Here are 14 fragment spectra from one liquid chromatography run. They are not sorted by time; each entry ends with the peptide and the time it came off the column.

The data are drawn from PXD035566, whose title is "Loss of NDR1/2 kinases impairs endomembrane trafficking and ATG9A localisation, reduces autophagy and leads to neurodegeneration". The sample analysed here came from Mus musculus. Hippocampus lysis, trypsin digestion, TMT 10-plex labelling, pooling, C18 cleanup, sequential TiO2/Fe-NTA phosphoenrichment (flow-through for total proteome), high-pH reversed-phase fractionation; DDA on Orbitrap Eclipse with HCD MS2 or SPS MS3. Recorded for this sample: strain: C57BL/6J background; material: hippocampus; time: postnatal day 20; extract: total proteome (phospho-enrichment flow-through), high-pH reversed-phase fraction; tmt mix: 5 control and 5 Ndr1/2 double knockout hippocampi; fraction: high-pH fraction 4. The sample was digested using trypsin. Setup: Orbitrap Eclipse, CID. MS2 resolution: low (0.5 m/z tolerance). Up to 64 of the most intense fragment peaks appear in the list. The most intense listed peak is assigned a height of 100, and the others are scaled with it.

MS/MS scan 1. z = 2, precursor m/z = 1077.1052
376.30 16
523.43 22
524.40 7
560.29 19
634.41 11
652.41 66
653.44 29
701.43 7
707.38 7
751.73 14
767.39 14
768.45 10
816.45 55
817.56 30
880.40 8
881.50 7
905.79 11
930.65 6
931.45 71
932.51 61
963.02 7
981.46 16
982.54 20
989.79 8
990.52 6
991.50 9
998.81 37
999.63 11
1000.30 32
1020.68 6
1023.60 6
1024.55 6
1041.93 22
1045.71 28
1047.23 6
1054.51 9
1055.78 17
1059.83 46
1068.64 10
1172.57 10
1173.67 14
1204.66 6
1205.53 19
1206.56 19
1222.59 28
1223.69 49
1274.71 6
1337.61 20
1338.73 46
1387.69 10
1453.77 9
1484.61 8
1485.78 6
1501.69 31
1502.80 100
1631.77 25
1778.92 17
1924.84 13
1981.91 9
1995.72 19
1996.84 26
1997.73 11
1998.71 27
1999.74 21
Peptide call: (tmt)-NK(tmt)DDQITLDEFK(tmt) (near certain)
Annotation:
931.45: b4
652.41: y3
816.45: b3
1059.83: b5
1501.69: b9
817.56: b3+i
653.44: y3+i
1222.59: y8
523.43: y2
1337.61: y9
1205.53: y8-NH3
981.46: y6
376.30: y1
767.39: y4
905.79: y11^2
634.41: y3-H2O
1172.57: b6
880.40: y5
1484.61: b9-NH3
524.40: y2+i
701.43: b2
1204.66: y8-H2O
1485.78: b9-NH3+i
tR = 86.7 min

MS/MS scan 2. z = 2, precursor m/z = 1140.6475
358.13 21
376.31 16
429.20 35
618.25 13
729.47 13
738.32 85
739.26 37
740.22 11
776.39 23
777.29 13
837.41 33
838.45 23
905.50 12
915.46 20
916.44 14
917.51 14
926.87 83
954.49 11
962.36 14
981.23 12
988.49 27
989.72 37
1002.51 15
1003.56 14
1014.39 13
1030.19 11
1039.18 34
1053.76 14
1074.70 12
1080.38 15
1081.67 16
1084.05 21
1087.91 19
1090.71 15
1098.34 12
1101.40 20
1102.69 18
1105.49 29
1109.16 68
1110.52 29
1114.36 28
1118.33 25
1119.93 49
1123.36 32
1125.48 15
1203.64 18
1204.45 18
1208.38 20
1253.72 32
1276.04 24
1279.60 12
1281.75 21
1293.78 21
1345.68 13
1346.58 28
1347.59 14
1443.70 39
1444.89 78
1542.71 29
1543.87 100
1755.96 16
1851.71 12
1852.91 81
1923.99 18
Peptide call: (tmt)-QAPPDVPTAADLVSAIEK(tmt) (near certain)
Annotation:
738.32: b5
926.87: y16^2
1443.70: y12
739.26: b5+i
429.20: b2
837.41: b6
1542.71: y13
1346.58: y11
988.49: y7
776.39: y5
838.45: b6+i
358.13: b1
376.31: y1
1347.59: y11+i
917.51: b7-NH3 or y16-H2O^2
618.25: y3
777.29: y5+i
tR = 138.2 min

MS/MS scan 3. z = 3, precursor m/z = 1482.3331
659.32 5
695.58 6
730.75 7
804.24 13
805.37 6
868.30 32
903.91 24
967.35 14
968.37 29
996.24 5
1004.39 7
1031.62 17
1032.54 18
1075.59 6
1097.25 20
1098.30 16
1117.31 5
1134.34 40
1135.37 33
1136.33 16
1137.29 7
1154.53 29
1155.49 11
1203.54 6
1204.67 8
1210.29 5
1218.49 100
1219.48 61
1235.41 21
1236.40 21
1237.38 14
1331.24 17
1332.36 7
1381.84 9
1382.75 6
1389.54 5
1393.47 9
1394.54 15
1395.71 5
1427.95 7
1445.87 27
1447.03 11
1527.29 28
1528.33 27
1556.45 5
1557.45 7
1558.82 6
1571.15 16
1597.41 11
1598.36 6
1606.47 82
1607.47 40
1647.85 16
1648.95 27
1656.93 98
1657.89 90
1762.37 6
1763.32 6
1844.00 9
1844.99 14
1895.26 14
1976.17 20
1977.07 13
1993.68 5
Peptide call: (tmt)-NPHVQQAAQNAAM(ox)GAAQGAMNQPQTQYSATPNYTYSNEM(ox) (near certain)
Annotation:
1218.49: b22^2
1134.34: y9
1135.37: y9+i
868.30: b15^2
1154.53: b21^2
903.91: b16^2
1235.41: y10
1097.25: b20^2
1031.62: b19^2
967.35: b17^2
804.24: b13^2
1393.47: y12
1004.39: b7
1075.59: b8
1203.54: b9
1556.45: y13
1117.31: y9-NH3
996.24: b18^2
tR = 85.0 min

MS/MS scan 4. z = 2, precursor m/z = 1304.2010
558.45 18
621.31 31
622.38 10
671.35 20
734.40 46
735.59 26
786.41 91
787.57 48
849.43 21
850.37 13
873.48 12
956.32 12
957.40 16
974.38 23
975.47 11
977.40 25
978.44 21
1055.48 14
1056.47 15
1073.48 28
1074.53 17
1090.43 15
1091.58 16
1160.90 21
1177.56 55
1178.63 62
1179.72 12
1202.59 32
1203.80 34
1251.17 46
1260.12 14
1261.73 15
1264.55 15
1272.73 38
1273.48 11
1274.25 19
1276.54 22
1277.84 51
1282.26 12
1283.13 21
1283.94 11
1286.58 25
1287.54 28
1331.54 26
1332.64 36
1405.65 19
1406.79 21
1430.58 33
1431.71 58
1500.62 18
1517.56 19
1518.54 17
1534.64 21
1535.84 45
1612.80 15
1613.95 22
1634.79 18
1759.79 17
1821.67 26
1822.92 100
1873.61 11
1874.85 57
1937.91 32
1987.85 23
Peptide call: (tmt)-VTQLDSTVEEVSLQDINMK(tmt) (near certain)
Annotation:
786.41: b5
1177.56: y8
787.57: b5+i
734.40: y4
1430.58: b11
1202.59: b9
621.31: y3
1073.48: b8
735.59: y4+i
1331.54: b10
977.40: y6
974.38: b7
1276.54: y9
1534.64: y11
849.43: y5
1406.79: y10+i
671.35: b4
1405.65: y10
1500.62: b12-NH3
1074.53: b8+i
957.40: b7-NH3
1090.43: y7
1056.47: b8-NH3
1612.80: b13-H2O
1055.48: b8-H2O
850.37: y5+i
873.48: b6
975.47: b7+i
622.38: y3+i
tR = 135.7 min

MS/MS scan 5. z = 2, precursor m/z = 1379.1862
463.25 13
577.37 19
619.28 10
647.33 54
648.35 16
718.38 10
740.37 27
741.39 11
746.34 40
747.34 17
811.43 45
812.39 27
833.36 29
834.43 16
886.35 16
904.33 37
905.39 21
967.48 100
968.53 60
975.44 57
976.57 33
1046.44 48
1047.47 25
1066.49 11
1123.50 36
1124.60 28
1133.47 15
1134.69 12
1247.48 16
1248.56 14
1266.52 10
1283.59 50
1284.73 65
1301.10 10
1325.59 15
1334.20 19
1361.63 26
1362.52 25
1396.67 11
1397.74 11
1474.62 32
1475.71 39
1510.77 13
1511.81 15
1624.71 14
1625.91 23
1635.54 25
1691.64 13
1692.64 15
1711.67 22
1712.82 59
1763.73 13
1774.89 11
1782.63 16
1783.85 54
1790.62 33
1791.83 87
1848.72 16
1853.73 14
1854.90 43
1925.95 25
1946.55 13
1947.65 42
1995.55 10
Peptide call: (tmt)-C(cam)AGEVSAAASNNIC(cam)GVGVAYNSK(tmt) (near certain)
Annotation:
967.48: y7
968.53: y7+i
975.44: b8
647.33: b4
1283.59: y10
1046.44: b9
811.43: y5
746.34: b5
904.33: b7
1123.50: y9
976.57: b8+i
1474.62: b13
833.36: b6
1124.60: y9+i
740.37: y4
812.39: y5+i
1361.63: b12
1047.47: b9+i
1362.52: b12+i
1711.67: y14
905.39: b7+i
577.37: y3
747.34: b5+i
648.35: b4+i
886.35: b7-H2O
834.43: b6+i
1247.48: b11
1133.47: b10
1692.64: b15+i
1624.71: y13
1248.56: b11+i
463.25: y2
1510.77: y12
1691.64: b15
1396.67: y11
741.39: y4+i
1066.49: y8
1397.74: y11+i
619.28: a4
718.38: a5
1266.52: y10-NH3
tR = 85.8 min

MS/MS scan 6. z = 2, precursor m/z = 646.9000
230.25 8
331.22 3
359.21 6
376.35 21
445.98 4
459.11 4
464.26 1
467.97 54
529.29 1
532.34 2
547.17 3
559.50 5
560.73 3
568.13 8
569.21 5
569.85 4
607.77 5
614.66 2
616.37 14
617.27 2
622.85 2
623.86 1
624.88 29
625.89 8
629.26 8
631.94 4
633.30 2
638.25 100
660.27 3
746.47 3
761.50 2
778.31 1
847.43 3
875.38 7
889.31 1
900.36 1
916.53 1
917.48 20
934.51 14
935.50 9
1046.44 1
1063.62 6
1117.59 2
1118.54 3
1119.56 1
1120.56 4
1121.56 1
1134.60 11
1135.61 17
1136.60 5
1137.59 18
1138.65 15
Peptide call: (tmt)-ESTITRK(tmt) (near certain)
Annotation:
638.25: parent-H2O^2
467.97: y6^2
376.35: y1
917.48: b6
934.51: y6
616.37: y3-NH3
935.50: y6+i
847.43: y5
547.17: b3
331.22: a1
660.27: b4
746.47: y4
761.50: b5
633.30: y3
617.27: y3-NH3+i
532.34: y2
529.29: b3-H2O
tR = 29.9 min

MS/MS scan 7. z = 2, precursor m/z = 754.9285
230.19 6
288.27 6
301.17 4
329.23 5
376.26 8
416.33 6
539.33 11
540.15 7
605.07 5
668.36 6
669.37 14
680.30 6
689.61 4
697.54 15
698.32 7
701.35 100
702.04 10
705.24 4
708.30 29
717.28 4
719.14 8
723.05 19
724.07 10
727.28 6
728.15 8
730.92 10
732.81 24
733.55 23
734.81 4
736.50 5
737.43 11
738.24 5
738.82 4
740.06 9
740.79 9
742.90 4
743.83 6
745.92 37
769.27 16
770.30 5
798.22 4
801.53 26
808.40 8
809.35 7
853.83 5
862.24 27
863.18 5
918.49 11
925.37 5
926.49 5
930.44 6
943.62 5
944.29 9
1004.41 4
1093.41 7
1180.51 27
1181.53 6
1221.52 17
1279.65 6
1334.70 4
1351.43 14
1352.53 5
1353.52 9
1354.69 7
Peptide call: (tmt)-VSYEPITTTLR (near certain)
Annotation:
745.92: parent-H2O^2
708.30: b4
1180.51: y10
801.53: y7
1221.52: b9
918.49: b6
1093.41: y9
288.27: y2
930.44: y8
416.33: b2
680.30: a4
1181.53: y10+i
329.23: b1
301.17: a1
1334.70: b10
tR = 85.3 min

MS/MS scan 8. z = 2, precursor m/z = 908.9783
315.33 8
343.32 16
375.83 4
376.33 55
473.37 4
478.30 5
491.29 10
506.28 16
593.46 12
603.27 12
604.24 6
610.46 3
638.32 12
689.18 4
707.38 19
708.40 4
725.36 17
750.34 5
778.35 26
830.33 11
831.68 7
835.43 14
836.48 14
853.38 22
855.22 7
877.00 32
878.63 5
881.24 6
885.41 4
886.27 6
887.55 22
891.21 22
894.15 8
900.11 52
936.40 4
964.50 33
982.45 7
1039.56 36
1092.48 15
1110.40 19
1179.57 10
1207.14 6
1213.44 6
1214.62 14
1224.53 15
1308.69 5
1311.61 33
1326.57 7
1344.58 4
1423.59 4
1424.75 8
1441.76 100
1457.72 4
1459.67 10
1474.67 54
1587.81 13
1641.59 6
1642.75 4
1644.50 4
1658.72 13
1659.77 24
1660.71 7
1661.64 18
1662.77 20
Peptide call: (tmt)-IYSNAGEQSFDK(tmt) (near certain)
Annotation:
1441.76: b11
376.33: y1
1474.67: y11
900.11: parent-H2O^2
1039.56: y7
964.50: b7
1311.61: y10
778.35: b5
853.38: y5
1110.40: y8
707.38: b4
725.36: y4
506.28: b2
343.32: b1
1092.48: b8
1224.53: y9
836.48: y5-NH3
835.43: b6
593.46: b3
638.32: y3
491.29: y2
1179.57: b9
315.33: a1
982.45: y6
1326.57: b10
750.34: a5
1308.69: b10-H2O
478.30: a2
473.37: y2-H2O
936.40: a7
1423.59: b11-H2O
1457.72: y11-NH3
tR = 73.4 min

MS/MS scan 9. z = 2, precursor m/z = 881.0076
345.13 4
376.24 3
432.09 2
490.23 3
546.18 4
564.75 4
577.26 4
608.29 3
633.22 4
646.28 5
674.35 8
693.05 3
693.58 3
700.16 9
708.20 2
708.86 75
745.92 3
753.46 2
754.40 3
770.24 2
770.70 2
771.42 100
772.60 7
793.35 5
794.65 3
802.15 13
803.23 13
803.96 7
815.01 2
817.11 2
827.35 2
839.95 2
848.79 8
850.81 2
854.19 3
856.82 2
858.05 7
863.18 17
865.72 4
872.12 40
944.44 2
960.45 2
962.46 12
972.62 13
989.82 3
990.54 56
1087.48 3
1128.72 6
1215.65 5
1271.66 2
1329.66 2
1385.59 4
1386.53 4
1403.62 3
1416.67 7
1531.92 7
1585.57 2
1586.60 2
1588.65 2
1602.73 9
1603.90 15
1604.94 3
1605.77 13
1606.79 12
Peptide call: (tmt)-DSNSK(tmt)PPSNK(tmt) (near certain)
Annotation:
771.42: y5
708.86: y9^2
990.54: b5
872.12: parent-H2O^2
972.62: b5-H2O
962.46: a5
700.16: y9-H2O^2
674.35: y4
772.60: y5+i
1416.67: y9
1128.72: y6
1215.65: y7
564.75: y6^2
1386.53: b9+i
633.22: b4
1385.59: b9
577.26: y3
546.18: b3
345.13: b1
608.29: y7^2
1087.48: b6
754.40: y5-NH3
376.24: y1
490.23: y2
1329.66: y8
1271.66: b8
753.46: y5-H2O
tR = 27.0 min

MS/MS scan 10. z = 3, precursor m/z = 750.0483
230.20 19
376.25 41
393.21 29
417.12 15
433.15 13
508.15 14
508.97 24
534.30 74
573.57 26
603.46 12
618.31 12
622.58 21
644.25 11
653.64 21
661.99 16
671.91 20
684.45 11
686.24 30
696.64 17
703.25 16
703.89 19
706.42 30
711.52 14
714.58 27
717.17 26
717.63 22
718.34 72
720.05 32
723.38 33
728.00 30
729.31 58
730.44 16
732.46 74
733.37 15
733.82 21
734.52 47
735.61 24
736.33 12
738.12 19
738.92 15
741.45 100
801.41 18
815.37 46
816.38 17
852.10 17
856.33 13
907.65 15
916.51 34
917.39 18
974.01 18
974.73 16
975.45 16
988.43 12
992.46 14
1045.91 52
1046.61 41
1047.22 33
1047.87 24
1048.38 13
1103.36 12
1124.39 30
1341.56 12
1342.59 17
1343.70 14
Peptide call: (tmt)-AFGIRLEEC(cam)QPATENQR (near certain)
Annotation:
718.34: y6
815.37: y7
916.51: b14^2
573.57: b8^2
508.97: b7^2
717.63: b10^2
653.64: b9^2
738.12: y12^2
801.41: b12^2
816.38: y7+i
852.10: b13^2
974.73: y16^2
417.12: y3
907.65: b14-H2O^2
1103.36: y9
618.31: b4
tR = 70.7 min

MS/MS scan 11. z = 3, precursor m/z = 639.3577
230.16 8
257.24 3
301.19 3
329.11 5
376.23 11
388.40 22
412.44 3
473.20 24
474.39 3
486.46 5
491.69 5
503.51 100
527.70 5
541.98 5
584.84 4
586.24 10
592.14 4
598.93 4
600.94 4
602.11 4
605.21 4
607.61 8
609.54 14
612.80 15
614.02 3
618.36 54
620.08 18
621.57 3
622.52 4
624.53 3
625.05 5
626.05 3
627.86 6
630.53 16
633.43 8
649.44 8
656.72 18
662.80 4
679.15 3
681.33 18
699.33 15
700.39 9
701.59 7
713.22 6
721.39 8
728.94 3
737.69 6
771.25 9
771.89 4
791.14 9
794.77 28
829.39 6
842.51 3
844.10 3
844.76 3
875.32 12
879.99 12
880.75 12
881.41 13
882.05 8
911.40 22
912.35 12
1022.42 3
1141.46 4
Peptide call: (tmt)-VWAIPDTEQRDK(tmt) (near certain)
Annotation:
503.51: y6^2
794.77: y11^2
473.20: y2-H2O
911.40: b6
388.40: y4^2
681.33: b4-H2O
656.72: y9-H2O^2
699.33: b4
609.54: y8^2
912.35: b6+i
376.23: y1
586.24: b3
771.25: b11^2
633.43: parent-H2O^3
713.22: b10^2
329.11: b1
1141.46: b8
301.19: a1
474.39: y2-H2O+i
tR = 78.3 min

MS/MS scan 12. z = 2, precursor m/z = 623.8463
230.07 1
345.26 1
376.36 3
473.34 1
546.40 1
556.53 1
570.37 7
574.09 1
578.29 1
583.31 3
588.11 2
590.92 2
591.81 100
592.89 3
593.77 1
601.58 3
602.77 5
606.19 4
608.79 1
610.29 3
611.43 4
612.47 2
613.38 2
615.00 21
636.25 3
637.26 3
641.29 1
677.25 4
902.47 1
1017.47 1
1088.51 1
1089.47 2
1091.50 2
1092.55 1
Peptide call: (tmt)-DNM(ox)APPK(tmt) (near certain)
Annotation:
615.00: parent-H2O^2
570.37: y3
606.19: b3
677.25: b4
376.36: y1
tR = 29.9 min

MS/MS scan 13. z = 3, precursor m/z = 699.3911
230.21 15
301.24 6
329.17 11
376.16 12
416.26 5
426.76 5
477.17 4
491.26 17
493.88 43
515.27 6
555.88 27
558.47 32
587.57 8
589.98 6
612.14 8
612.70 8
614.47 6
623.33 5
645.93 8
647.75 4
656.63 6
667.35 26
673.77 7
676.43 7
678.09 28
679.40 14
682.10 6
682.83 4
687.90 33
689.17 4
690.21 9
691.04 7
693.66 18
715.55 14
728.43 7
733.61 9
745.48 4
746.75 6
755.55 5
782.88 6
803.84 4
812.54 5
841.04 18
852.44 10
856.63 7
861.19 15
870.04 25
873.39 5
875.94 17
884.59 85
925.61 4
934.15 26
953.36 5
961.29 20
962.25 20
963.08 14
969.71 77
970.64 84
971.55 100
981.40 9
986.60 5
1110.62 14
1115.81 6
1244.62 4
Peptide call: (tmt)-VSGNQHEELQNVRK(tmt) (near certain)
Annotation:
884.59: y13^2
969.71: y6-NH3
493.88: y6^2
558.47: y7^2
555.88: b8^2
667.35: b10-H2O^2
841.04: y12^2
693.66: parent-H2O^3
491.26: b7^2
861.19: b13^2
715.55: b5
1110.62: b8
376.16: y1
329.17: b1
852.44: b6
733.61: b11^2
981.40: b7
612.14: b9^2
587.57: b4
856.63: y5-NH3
676.43: b10^2
728.43: y4-NH3
1115.81: y7
301.24: a1
782.88: b12^2
812.54: y11^2
426.76: b6^2
986.60: y6
755.55: y10^2
416.26: b2
1244.62: y8
745.48: y4
tR = 34.1 min

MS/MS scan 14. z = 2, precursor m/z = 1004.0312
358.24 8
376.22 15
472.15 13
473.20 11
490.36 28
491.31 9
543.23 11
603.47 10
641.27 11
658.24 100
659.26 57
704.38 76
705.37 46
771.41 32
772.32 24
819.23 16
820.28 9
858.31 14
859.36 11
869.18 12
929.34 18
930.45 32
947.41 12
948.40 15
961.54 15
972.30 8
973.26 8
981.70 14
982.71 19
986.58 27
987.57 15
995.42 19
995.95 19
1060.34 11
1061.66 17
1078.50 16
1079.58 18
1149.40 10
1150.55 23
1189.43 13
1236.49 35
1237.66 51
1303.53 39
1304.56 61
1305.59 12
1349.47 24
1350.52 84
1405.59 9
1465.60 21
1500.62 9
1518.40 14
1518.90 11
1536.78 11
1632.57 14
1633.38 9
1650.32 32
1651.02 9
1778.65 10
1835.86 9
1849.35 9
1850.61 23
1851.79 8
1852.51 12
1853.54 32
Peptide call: (tmt)-QNADISAMQDTINK(tmt) (near certain)
Annotation:
658.24: b4
704.38: y4
705.37: y4+i
1303.53: b10
1236.49: y9
930.45: y6-NH3
771.41: b5
490.36: y2
1349.47: y10
929.34: b7
819.23: y5
1078.50: y7
376.22: y1
858.31: b6
472.15: b2
947.41: y6
1060.34: b8
641.27: b4-NH3
543.23: b3
603.47: y3
1149.40: y8
491.31: y2+i
820.28: y5+i
1500.62: b12-NH3
tR = 81.3 min